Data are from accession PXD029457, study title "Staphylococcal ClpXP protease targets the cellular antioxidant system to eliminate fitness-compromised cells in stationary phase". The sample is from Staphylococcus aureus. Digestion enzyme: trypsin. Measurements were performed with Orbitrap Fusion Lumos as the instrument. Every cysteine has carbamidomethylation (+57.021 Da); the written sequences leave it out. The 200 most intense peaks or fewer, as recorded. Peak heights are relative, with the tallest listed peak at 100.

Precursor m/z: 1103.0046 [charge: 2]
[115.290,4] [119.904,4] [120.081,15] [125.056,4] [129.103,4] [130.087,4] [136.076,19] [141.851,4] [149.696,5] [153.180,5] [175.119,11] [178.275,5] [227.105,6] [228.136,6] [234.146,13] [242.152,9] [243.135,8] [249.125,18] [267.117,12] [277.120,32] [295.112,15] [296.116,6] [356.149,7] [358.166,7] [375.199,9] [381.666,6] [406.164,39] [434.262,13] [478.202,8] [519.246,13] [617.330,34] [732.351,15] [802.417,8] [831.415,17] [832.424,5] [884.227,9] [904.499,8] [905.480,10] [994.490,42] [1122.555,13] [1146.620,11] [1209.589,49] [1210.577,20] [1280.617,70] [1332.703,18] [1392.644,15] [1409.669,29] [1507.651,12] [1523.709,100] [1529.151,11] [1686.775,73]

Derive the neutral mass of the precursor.
Multiplying (m/z − 1.00728) by 2 gives a neutral mass of 2203.995 Da.

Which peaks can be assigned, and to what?
120.081 imm F
136.076 imm Y
175.119 y1
243.135 int. EL
249.125 a2
277.120 b2
358.166 y3-NH3
375.199 y3
406.164 b3
519.246 b4
617.330 y5
732.351 y6
831.415 y7
832.424 y7 isotope
994.490 y8
1122.555 y9
1209.589 y10
1280.617 y11
1392.644 y12-NH3
1409.669 y12
1523.709 y13
1686.775 y14

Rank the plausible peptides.
  FEELYNEASQYVDELAER [confident, 99%]

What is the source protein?
DNA starvation/stationary phase protection protein (dps, W8TUK8), residues 44 to 61.